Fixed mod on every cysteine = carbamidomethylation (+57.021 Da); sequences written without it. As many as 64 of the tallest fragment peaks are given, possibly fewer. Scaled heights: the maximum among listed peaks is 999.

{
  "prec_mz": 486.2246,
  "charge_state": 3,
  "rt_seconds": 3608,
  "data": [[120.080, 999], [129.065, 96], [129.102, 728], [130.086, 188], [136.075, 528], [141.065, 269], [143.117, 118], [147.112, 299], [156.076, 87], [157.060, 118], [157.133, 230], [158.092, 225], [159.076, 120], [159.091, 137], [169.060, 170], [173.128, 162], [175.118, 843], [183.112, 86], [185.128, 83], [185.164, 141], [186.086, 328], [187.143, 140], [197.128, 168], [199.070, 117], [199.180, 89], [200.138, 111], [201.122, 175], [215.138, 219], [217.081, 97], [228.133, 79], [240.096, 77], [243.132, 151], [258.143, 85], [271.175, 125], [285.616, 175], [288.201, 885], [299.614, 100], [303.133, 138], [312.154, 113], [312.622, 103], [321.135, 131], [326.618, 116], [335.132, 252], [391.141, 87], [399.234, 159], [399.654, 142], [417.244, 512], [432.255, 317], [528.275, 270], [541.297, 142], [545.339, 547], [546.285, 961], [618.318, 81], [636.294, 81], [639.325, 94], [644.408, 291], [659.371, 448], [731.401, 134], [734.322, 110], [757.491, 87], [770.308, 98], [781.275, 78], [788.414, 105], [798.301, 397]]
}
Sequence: ANLM[Oxidation]QAEIEELR with an aluminium ion in place of three protons (+23.958 Da); the site is not settled
ID confidence: fairly high, 90%
Observed mass: 1455.652 Da
Annotated peaks:
a(2): 158.092
b(2)-NH3: 169.060
y(1): 175.118
b(2): 186.086
a(3): 271.175
y(2): 288.201
y(3)-H2O: 399.234
y(3): 417.244
y(4)-H2O: 528.275
y(4): 546.285
y(10)^2+: 636.294
y(5): 659.371
a(7): 770.308
b(7)-NH3: 781.275
b(7): 798.301

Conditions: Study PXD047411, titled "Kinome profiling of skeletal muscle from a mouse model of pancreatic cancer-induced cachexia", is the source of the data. The sample was taken from Mus musculus. Protease for the digest: trypsin. Mass spectrometer: Q Exactive HF. Fragmentation method: HCD.